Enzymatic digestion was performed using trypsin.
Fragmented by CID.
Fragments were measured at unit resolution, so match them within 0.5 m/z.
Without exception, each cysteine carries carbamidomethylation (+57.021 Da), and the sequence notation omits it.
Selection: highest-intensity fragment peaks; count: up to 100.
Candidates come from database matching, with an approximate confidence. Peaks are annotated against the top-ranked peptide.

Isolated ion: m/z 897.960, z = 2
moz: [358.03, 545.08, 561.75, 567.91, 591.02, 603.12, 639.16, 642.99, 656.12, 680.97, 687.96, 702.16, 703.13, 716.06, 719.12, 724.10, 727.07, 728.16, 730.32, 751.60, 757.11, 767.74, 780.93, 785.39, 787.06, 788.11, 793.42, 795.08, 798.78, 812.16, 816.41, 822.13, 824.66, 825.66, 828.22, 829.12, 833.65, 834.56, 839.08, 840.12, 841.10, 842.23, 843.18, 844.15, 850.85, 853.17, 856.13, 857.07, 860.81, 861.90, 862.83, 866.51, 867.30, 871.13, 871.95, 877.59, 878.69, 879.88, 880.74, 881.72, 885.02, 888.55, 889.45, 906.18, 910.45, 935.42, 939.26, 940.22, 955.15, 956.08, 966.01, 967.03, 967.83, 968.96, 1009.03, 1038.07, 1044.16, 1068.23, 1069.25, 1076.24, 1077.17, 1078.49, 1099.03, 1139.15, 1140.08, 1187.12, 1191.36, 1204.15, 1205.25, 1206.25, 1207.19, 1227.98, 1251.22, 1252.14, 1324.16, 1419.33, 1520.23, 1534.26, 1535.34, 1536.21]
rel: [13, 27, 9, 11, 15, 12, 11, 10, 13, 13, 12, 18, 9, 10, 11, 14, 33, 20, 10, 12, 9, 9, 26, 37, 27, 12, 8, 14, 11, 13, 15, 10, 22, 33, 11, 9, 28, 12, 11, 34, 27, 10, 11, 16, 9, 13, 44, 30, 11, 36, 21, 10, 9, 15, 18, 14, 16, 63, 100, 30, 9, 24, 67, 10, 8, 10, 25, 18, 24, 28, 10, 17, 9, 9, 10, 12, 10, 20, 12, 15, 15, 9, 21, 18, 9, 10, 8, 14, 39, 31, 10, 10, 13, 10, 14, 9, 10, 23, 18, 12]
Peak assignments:
591.02 y5
719.12 y6
856.13 y7
955.15 y8
1068.23 y9
1205.25 y10
724.10 y12(2+)
727.07 b6
840.12 b7
939.26 b8
1076.24 b9
839.08 y7-17
857.07 y7 isotope
940.22 b8 isotope
1069.25 y9 isotope
1206.25 y10 isotope
What it could be:
  YALELHIVHQSQDNK	0.99
Share of listed intensity explained: 21%; Residues whose order the peaks leave open: Y1-L3, E4-L5, S11-K15